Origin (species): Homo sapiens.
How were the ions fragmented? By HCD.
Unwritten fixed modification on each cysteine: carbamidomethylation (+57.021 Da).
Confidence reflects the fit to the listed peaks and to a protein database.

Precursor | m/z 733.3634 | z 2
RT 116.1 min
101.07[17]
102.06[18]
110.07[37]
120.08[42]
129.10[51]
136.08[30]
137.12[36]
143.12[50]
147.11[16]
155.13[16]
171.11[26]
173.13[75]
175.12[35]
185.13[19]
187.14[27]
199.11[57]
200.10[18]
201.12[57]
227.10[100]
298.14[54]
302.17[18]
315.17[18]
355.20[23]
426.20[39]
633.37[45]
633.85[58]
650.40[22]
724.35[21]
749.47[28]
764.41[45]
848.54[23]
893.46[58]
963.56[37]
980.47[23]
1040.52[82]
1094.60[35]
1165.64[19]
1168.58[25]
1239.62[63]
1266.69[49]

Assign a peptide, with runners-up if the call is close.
{"PEAQFEMPYVVR": "99%"}

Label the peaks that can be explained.
101.07 [immonium Q] | 102.06 [immonium E] | 120.08 [immonium F] | 136.08 [immonium Y] | 175.12 [y1] | 199.11 [a2] | 200.10 [int AQ] | 227.10 [b2] | 298.14 [b3] | 426.20 [b4] | 633.37 [y5] | 764.41 [y6] | 893.46 [y7] | 1040.52 [y8] | 1168.58 [y9] | 1239.62 [y10]

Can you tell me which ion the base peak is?
At m/z 227.10: b2, corresponding to the first 2 residues (PE), charge 1+.

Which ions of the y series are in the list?
y1, y5, y6, y7, y8, y9 and y10.

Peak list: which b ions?
b2, b3 and b4.